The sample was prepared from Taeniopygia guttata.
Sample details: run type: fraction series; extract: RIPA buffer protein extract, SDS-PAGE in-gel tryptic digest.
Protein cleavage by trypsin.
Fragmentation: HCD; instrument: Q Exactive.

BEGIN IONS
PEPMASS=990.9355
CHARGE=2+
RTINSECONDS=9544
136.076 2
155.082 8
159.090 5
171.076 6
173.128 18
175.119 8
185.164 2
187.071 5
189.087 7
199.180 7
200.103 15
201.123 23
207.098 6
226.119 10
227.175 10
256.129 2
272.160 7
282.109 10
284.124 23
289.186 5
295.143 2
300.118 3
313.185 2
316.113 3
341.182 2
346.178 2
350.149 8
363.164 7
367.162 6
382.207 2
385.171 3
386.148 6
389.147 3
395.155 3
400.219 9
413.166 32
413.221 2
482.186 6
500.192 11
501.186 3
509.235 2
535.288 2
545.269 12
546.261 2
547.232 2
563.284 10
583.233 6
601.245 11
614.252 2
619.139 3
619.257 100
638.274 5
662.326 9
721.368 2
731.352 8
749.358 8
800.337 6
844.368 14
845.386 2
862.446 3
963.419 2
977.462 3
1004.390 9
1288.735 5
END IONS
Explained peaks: 207.10: y2 | 619.26: y6 | 844.37: y8 | 1004.39: y9 | 201.12: b2 | 272.16: b3 | 400.22: b4 | 563.28: b5 | 749.36: b6 | 862.45: b7 | 189.09: y2-H2O | 601.25: y6-H2O | 382.21: b4-H2O | 545.27: b5-H2O | 546.26: b5-NH3 | 731.35: b6-H2O | 173.13: a2 | 535.29: a5 | 721.37: a6 | 155.08: internal-PG | 187.07: internal-GE | 200.10: internal-AQ | 226.12: internal-PQ | 284.12: internal-PGE | 313.19: internal-IAQ | 316.11: internal-GEE | 350.15: internal-YW | 363.16: internal-AQY | 386.15: internal-C(cam)PQ | 389.15: internal-LDC(cam) | 413.17: internal-PGEE | 509.24: internal-PQPGE | 638.27: internal-PQPGEE | 136.08: imm Y | 159.09: imm W
Proposed peptide: SIAQYWLDC(cam)PQPGEEST
Match confidence: 0.99
Theoretical neutral mass: 1979.8571 Da | Error: -0.3 ppm | Bonds covered: 10 of 16 | Protein match: Vitronectin (VTN, H0Z6B5) | Residues: 436-452 | Protein's organism: Taeniopygia guttata | Neutral mass: 1979.856 Da